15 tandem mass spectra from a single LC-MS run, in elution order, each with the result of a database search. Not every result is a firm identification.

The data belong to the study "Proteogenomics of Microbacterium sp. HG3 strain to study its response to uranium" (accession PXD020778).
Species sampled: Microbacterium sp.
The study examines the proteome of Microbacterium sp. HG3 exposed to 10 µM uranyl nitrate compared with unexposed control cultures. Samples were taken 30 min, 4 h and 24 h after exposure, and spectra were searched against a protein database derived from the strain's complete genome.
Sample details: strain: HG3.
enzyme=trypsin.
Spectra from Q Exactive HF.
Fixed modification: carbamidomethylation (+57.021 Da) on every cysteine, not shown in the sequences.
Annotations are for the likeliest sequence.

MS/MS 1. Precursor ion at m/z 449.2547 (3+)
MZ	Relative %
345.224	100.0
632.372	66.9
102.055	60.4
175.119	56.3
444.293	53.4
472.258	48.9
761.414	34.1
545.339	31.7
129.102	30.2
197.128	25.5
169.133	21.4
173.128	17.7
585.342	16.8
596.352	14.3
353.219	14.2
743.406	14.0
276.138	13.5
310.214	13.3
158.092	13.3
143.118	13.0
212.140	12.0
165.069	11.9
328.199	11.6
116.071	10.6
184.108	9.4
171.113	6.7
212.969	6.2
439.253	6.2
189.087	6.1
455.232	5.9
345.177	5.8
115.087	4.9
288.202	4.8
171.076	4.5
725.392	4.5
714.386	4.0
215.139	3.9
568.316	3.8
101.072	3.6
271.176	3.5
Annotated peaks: 345.224 -> y(3)+ | 632.372 -> y(6)+ | 102.055 -> Imm-E | 175.119 -> y(1)+ | 444.293 -> y(4)+ | 472.258 -> b(4)+ | 761.414 -> y(7)+ | 545.339 -> y(5)+ | 197.128 -> internal PV | 169.133 -> internal PV-CO | 585.342 -> b(5)+ | 743.406 -> y(7)-H2O+ | 276.138 -> b(2)+ | 310.214 -> internal PVI | 158.092 -> y(1)-NH3+ | 143.118 -> internal GI-CO | 212.140 -> b(2)-CH4SO+ | 328.199 -> y(3)-NH3+ | 171.113 -> internal GI | 439.253 -> internal PVIE | 189.087 -> internal ST | 455.232 -> b(4)-NH3+ | 345.177 -> internal STVG | 288.202 -> y(2)+ | 171.076 -> internal ST-H2O | 714.386 -> b(6)+ | 568.316 -> b(5)-NH3+ | 271.176 -> y(2)-NH3+
Ranking:
1. M(+15.99)KPVIESTVGIR - confident
Formula: C58H104N16O18S
Monoisotopic mass: 1344.7435 Da
Mass error: -0.9 ppm
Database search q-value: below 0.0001
Precursor neutral mass: 1344.742 Da
Order taken from the database: M1-K2, P3-V4

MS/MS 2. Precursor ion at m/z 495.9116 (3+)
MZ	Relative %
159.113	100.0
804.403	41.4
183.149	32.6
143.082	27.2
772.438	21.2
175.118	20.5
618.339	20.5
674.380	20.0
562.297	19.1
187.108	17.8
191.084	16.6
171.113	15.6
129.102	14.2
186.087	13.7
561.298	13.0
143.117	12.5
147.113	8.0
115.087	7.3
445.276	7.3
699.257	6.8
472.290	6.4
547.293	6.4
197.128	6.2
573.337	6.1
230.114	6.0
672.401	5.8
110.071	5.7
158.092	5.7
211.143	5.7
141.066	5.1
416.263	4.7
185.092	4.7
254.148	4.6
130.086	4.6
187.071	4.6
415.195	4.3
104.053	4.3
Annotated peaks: 674.380 -> y(6)+ | 129.102 -> y(1)-H2O+ | 186.087 -> b(2)+ | 147.113 -> y(1)+ | 445.276 -> y(4)+ | 699.257 -> b(7)+ | 573.337 -> y(5)+ | 158.092 -> a(2)+ | 130.086 -> y(1)-NH3+
Ranking:
1. ANDPDEGLTQANIK - fairly confident
Formula: C61H100N18O25
Monoisotopic mass: 1484.7107 Da
Mass error: +1.5 ppm
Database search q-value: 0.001
Precursor neutral mass: 1484.713 Da
Order taken from the database: A1-N2, D3-G7, A11-I13

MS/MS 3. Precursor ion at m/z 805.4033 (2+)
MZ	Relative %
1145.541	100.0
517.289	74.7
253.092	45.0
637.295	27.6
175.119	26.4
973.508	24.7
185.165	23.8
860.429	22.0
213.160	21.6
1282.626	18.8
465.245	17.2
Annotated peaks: 517.289 -> y(4)+ | 253.092 -> internal DH | 637.295 -> b(6)+ | 175.119 -> y(1)+ | 973.508 -> y(8)+ | 185.165 -> a(2)+ | 860.429 -> y(7)+ | 213.160 -> b(2)+ | 1282.626 -> y(11)+ | 465.245 -> b(4)+
Ranking:
1. IVDHGDIVEDGWVR - confident
Formula: C71H108N20O23
Monoisotopic mass: 1608.7896 Da
Mass error: +1.5 ppm
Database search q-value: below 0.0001
Precursor neutral mass: 1608.792 Da
Order taken from the database: I1-V2, G5-D6, V8-D10, G11-V13

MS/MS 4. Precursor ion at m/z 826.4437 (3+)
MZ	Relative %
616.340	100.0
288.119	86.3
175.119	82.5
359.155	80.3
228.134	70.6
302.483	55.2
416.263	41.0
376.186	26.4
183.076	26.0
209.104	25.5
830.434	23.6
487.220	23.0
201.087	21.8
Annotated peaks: 616.340 -> y(6)+ | 288.119 -> b(3)+ | 175.119 -> y(1)+ | 359.155 -> b(4)+ | 416.263 -> y(4)+ | 183.076 -> internal AE-H2O | 830.434 -> y(8)+ | 487.220 -> b(5)+ | 201.087 -> internal AE
Ranking:
1. SAEAQPEVIVRPVRDVDAEALGR - fairly confident
Formula: C105H177N33O36
Monoisotopic mass: 2476.3034 Da
Mass error: +2.4 ppm
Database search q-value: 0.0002
Precursor neutral mass: 2476.309 Da
Order taken from the database: S1-E3, P6-D15, V16-D17, A18-E19, A20-G22

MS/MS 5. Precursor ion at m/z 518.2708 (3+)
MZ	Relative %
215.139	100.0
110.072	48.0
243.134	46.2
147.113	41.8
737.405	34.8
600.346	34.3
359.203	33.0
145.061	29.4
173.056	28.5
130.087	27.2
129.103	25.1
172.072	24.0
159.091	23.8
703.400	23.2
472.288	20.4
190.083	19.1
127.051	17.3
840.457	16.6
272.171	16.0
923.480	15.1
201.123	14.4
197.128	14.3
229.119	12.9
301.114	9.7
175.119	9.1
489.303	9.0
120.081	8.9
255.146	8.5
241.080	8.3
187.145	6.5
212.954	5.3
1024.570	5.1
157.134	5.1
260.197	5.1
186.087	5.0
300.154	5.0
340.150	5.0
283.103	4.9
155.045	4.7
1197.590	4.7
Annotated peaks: 110.072 -> Imm-H | 147.113 -> y(1)+ | 145.061 -> a(2)+ | 173.056 -> b(2)+ | 130.087 -> y(1)-NH3+ | 129.103 -> y(1)-H2O+ | 703.400 -> y(7)+ | 840.457 -> y(8)+ | 201.123 -> y(4)-NH3++ | 301.114 -> b(3)+ | 489.303 -> y(5)+ | 1024.570 -> y(10)+ | 260.197 -> y(2)+ | 300.154 -> internal EVA | 283.103 -> b(3)-H2O+ | 155.045 -> b(2)-H2O+
Ranking:
1. DGQEVALHDVASAIK - confident
Formula: C66H109N19O24
Monoisotopic mass: 1551.7893 Da
Mass error: +0.8 ppm
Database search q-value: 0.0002
Precursor neutral mass: 1551.791 Da
Order taken from the database: D1-G2, E4-V5, A6-L7, D9-V10, A11-A13
Further peaks fit a co-eluting peptide: LELDGTWHQISPR, charge 3, m/z 517.94; its peaks: 175.119 -> y(1)+ | 243.134 -> b(2)+ | 272.171 -> y(2)+ | 359.203 -> y(3)+ | 472.288 -> y(4)+ | 600.346 -> y(5)+ | 737.405 -> y(6)+ | 923.480 -> y(7)+

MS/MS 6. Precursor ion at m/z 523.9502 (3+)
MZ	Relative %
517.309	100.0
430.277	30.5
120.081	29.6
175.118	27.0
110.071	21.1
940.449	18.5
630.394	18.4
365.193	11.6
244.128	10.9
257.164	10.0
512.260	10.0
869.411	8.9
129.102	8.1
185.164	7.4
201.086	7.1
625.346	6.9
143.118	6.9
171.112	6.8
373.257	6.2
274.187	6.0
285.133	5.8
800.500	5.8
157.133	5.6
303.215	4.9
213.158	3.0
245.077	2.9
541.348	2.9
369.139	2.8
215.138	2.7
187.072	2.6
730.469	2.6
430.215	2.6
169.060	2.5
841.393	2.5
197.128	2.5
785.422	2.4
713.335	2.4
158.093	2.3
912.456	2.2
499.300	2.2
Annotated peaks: 517.309 -> y(5)+ | 430.277 -> y(4)+ | 120.081 -> Imm-F | 175.118 -> y(1)+ | 110.071 -> Imm-H | 940.449 -> b(8)+ | 630.394 -> y(6)+ | 365.193 -> b(3)+ | 244.128 -> internal SGV | 257.164 -> y(2)-NH3+ | 512.260 -> b(4)+ | 869.411 -> b(7)+ | 625.346 -> b(5)+ | 373.257 -> y(3)+ | 274.187 -> y(2)+ | 285.133 -> internal HF | 245.077 -> internal ED | 187.072 -> internal DA | 785.422 -> precursor++ | 158.093 -> y(1)-NH3+ | 912.456 -> a(8)+ | 499.300 -> y(5)-H2O+
Ranking:
1. VQHFIEDAISGVVR - confident
Formula: C70H112N20O21
Monoisotopic mass: 1568.8311 Da
Mass error: -1.5 ppm
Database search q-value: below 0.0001
Precursor neutral mass: 1568.829 Da
Order taken from the database: V1-H3, E6-D7

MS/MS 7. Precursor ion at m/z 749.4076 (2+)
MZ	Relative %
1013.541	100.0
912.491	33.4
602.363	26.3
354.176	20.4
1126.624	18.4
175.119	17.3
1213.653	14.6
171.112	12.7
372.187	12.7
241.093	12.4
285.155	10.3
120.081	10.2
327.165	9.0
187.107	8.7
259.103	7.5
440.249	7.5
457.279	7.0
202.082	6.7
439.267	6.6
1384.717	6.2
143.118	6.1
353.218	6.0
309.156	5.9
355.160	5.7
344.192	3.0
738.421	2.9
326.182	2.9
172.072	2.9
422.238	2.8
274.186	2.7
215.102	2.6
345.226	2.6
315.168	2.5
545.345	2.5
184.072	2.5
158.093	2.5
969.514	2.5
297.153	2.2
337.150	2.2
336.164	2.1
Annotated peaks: 1013.541 -> y(9)+ | 912.491 -> y(8)+ | 602.363 -> y(6)+ | 354.176 -> b(4)-H2O+ | 1126.624 -> y(10)+ | 175.119 -> y(1)+ | 1213.653 -> y(11)+ | 171.112 -> b(2)+ | 372.187 -> b(4)+ | 241.093 -> internal GNS-H2O | 285.155 -> b(3)+ | 120.081 -> Imm-F | 259.103 -> internal GNS | 202.082 -> internal NS | 1384.717 -> y(13)+ | 143.118 -> a(2)+ | 355.160 -> b(4)-NH3+ | 344.192 -> a(4)+ | 172.072 -> internal GN | 274.186 -> y(2)+ | 315.168 -> internal NSI | 545.345 -> y(5)+ | 184.072 -> internal NS-H2O | 158.093 -> y(1)-NH3+ | 297.153 -> internal NSI-H2O
Ranking:
1. IGNSITYFGTAVVR - confident
Formula: C68H108N18O20
Monoisotopic mass: 1496.7987 Da
Mass error: +1.3 ppm
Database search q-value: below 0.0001
Precursor neutral mass: 1496.801 Da
Order taken from the database: Y7-F8, T10-V12

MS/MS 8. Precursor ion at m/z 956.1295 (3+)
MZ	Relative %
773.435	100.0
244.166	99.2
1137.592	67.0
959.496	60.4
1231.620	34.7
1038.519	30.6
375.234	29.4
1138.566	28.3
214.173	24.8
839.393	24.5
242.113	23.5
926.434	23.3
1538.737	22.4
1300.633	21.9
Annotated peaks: 773.435 -> y(7)+ | 1137.592 -> b(10)+ | 959.496 -> y(9)+ | 1231.620 -> y(12)+ | 1038.519 -> b(9)+ | 375.234 -> y(3)+ | 1300.633 -> b(11)+
Ranking:
1. ARDLPDEQIVYM(+15.99)STGSQGEPMAVLSR - fairly confident
Formula: C120H196N34O43S2
Monoisotopic mass: 2865.3637 Da
Mass error: +1.0 ppm
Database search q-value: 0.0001
Precursor neutral mass: 2865.367 Da
Order taken from the database: A1-I9, M12-T14, G15-Q17, G18-E19, P20-V23, L24-R26

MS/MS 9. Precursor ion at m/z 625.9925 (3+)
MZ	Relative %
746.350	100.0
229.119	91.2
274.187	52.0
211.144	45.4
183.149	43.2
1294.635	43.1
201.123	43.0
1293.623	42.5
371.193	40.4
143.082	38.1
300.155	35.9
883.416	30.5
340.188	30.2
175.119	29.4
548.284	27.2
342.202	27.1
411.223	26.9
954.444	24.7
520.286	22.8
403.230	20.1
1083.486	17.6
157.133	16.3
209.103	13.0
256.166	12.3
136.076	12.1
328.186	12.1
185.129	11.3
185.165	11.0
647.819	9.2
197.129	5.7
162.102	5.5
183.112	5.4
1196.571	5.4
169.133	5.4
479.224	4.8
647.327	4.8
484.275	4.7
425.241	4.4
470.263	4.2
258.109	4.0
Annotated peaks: 746.350 -> y(6)+ | 229.119 -> internal ID | 274.187 -> y(2)+ | 211.144 -> internal PL | 183.149 -> internal PL-CO | 1294.635 -> y(11)+ 13C | 201.123 -> internal ID-CO | 1293.623 -> y(11)+ | 371.193 -> b(4)+ | 143.082 -> b(2)+ | 300.155 -> internal AID | 883.416 -> y(7)+ | 340.188 -> internal PLE | 175.119 -> y(1)+ | 548.284 -> internal PLEAH | 342.202 -> internal IDL | 411.223 -> internal PLEA | 954.444 -> y(8)+ | 403.230 -> y(3)+ | 1083.486 -> y(9)+ | 157.133 -> internal AI-CO | 209.103 -> internal AH | 256.166 -> b(3)+ | 328.186 -> internal DLV | 185.129 -> internal AI | 197.129 -> internal VP | 1196.571 -> y(10)+ | 169.133 -> internal VP-CO | 484.275 -> b(5)+ | 425.241 -> internal DLVP
Ranking:
1. AAIDLVPLEAHPMDEVR - confident
Formula: C82H134N22O26S
Monoisotopic mass: 1874.9560 Da
Mass error: -0.2 ppm
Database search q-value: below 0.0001
Precursor neutral mass: 1874.956 Da
Order taken from the database: P12-D14

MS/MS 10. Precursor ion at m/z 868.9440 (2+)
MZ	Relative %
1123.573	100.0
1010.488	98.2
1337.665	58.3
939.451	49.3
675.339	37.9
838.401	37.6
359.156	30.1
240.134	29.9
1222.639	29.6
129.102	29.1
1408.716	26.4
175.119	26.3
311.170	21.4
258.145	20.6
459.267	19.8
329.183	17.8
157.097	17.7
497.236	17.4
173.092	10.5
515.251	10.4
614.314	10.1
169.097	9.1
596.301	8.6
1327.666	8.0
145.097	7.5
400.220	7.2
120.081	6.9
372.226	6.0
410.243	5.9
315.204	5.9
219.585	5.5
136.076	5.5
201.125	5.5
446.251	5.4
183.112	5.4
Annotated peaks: 1123.573 -> y(10)+ | 1010.488 -> y(9)+ | 1337.665 -> y(12)+ | 939.451 -> y(8)+ | 675.339 -> y(6)+ | 838.401 -> y(7)+ | 359.156 -> internal TAAD | 240.134 -> b(3)-H2O+ | 1222.639 -> y(11)+ | 129.102 -> a(2)+ | 1408.716 -> y(13)+ | 175.119 -> y(1)+ | 311.170 -> b(4)-H2O+ | 258.145 -> b(3)+ | 459.267 -> y(4)+ | 329.183 -> b(4)+ | 157.097 -> b(2)+ | 497.236 -> b(6)-H2O+ | 173.092 -> internal TA | 515.251 -> b(6)+ | 614.314 -> b(7)+ | 596.301 -> b(7)-H2O+ | 145.097 -> internal TA-CO | 400.220 -> b(5)+ | 372.226 -> a(5)+ | 136.076 -> Imm-Y | 201.125 -> internal VT | 183.112 -> internal VT-H2O
Ranking:
1. GVTAADVIATYSEGNLR - confident
Formula: C74H121N21O27
Monoisotopic mass: 1735.8741 Da
Mass error: -0.4 ppm
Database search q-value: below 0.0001
Precursor neutral mass: 1735.873 Da
Order taken from the database: G1-V2, S12-E13, G14-L16

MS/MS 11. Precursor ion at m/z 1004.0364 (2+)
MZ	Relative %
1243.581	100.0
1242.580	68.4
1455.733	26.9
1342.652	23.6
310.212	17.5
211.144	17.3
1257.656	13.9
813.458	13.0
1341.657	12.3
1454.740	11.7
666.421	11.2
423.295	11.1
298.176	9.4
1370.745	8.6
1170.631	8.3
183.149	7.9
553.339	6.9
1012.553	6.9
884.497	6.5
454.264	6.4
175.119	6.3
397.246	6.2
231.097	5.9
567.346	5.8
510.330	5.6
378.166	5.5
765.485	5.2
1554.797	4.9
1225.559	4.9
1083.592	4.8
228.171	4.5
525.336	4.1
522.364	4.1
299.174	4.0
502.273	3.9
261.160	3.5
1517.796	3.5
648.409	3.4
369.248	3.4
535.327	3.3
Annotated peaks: 1243.581 -> y(11)+ 13C | 1242.580 -> y(11)+ | 310.212 -> internal PLV | 1341.657 -> y(12)+ | 1454.740 -> y(13)+ | 666.421 -> b(7)+ | 423.295 -> internal PLVL | 298.176 -> internal SPL | 553.339 -> b(6)+ | 454.264 -> b(5)+ | 175.119 -> y(1)+ | 397.246 -> internal VSPL | 765.485 -> b(8)+ | 1225.559 -> y(11)-NH3+ | 522.364 -> internal PLVLV | 648.409 -> b(7)-H2O+ | 535.327 -> b(6)-H2O+
Ranking:
1. GVSPLVLVPTYTMSTSQAR - fairly confident
Formula: C88H147N23O28S
Monoisotopic mass: 2006.0507 Da
Mass error: +3.8 ppm
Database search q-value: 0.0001
Precursor neutral mass: 2006.058 Da
Order taken from the database: G1-L5, P9-A18

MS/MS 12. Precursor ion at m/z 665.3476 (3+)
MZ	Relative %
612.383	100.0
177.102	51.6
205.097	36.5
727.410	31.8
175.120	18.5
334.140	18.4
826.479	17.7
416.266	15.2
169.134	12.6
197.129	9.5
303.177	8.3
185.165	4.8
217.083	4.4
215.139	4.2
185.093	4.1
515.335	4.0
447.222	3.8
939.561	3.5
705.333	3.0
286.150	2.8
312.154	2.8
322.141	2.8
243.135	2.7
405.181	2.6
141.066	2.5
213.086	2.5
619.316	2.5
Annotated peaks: 612.383 -> y(5)+ | 177.102 -> a(2)+ | 205.097 -> b(2)+ | 727.410 -> y(6)+ | 175.120 -> y(1)+ | 334.140 -> b(3)+ | 826.479 -> y(7)+ | 416.266 -> y(3)+ | 169.134 -> internal PV-CO | 197.129 -> internal PV | 303.177 -> y(2)+ | 217.083 -> internal SE | 215.139 -> internal EL-CO | 185.093 -> internal DP-CO | 515.335 -> y(4)+ | 447.222 -> b(4)+ | 939.561 -> y(8)+ | 286.150 -> y(2)-NH3+ | 312.154 -> internal VDP | 322.141 -> internal TGY | 243.135 -> internal EL | 213.086 -> internal DP | 619.316 -> b(6)+
Ranking:
1. GFELATGYSELVDPVIQR - confident
Formula: C90H140N22O29
Monoisotopic mass: 1993.0157 Da
Mass error: +2.7 ppm
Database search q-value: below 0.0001
Precursor neutral mass: 1993.021 Da
Order taken from the database: G1-F2, A5-T6, G7-E10

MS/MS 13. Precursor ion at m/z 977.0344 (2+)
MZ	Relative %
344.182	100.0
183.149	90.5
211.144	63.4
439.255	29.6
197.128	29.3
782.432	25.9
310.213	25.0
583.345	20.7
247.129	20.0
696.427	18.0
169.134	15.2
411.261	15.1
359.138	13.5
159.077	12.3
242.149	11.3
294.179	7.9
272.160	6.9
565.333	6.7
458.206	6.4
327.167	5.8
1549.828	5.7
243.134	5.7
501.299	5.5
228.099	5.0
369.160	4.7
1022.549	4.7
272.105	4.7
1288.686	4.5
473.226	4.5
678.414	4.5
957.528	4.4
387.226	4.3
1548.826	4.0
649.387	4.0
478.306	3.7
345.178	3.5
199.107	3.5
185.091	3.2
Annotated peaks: 344.182 -> y(3)+ | 439.255 -> internal PVIE | 782.432 -> y(7)+ | 310.213 -> internal PVI | 583.345 -> internal PVITTA | 247.129 -> y(2)+ | 411.261 -> internal PVIT | 359.138 -> b(4)-H2O+ | 458.206 -> b(5)-H2O+ | 272.105 -> b(3)-H2O+ | 473.226 -> y(4)+ | 387.226 -> internal ITTA | 649.387 -> internal PVIEPI | 345.178 -> internal SASV
Ranking:
1. MSASVPVITTAIPVIEPID - tentative
Precursor neutral mass: 1952.054 Da

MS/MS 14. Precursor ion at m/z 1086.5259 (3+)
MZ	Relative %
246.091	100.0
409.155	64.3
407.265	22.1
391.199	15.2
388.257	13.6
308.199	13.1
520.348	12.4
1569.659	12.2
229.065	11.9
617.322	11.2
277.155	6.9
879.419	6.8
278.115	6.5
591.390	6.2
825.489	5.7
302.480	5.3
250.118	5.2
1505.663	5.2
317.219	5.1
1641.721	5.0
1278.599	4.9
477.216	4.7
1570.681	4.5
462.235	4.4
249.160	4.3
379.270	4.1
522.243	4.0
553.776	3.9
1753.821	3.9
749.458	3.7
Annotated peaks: 246.091 -> b(2)+ | 409.155 -> b(3)+ | 407.265 -> internal PPLV | 391.199 -> internal NYL | 388.257 -> y(4)+ | 308.199 -> internal PPL | 520.348 -> internal PPLVI | 1569.659 -> y(14)+ | 229.065 -> b(2)-NH3+ | 617.322 -> y(6)+ | 277.155 -> internal YL | 879.419 -> y(8)+ | 278.115 -> internal NY | 591.390 -> internal PPLVIA | 250.118 -> internal NY-CO | 1505.663 -> y(14)-CH4SO+ | 317.219 -> y(3)+ | 1278.599 -> y(11)+ | 462.235 -> internal NYLA | 249.160 -> internal YL-CO | 522.243 -> b(4)+
Ranking:
1. MNYLASPPLVIAYALAGSM(+15.99)HFDFDNDALGK - fairly confident
Formula: C148H221N35O44S2
Monoisotopic mass: 3256.5573 Da
Mass error: -0.4 ppm
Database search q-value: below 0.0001
Precursor neutral mass: 3256.556 Da
Order taken from the database: M1-N2, A5-A16, G17-M19, H20-D22, F23-D24, N25-D26, L28-K30

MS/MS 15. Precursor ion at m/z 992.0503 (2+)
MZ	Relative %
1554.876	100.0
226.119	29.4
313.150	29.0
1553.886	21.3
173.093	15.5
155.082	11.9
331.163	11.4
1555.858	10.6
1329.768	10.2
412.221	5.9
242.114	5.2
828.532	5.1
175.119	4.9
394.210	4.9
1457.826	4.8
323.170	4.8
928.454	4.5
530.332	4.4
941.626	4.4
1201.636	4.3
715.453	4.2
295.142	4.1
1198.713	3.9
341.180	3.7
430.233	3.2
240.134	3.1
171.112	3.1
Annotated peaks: 226.119 -> b(3)-H2O+ | 313.150 -> b(4)-H2O+ | 1553.886 -> y(13)+ | 173.093 -> b(2)+ | 155.082 -> b(2)-H2O+ | 331.163 -> b(4)+ | 412.221 -> b(5)-H2O+ | 175.119 -> y(1)+ | 530.332 -> y(4)+ | 430.233 -> b(5)+
Ranking:
1. ATASVPQMQELIALLIER - fairly confident
Formula: C87H151N23O27S
Monoisotopic mass: 1982.0870 Da
Mass error: -0.5 ppm
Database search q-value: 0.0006
Precursor neutral mass: 1982.086 Da
Order taken from the database: A1-T2, A3-S4, P6-L14, L15-E17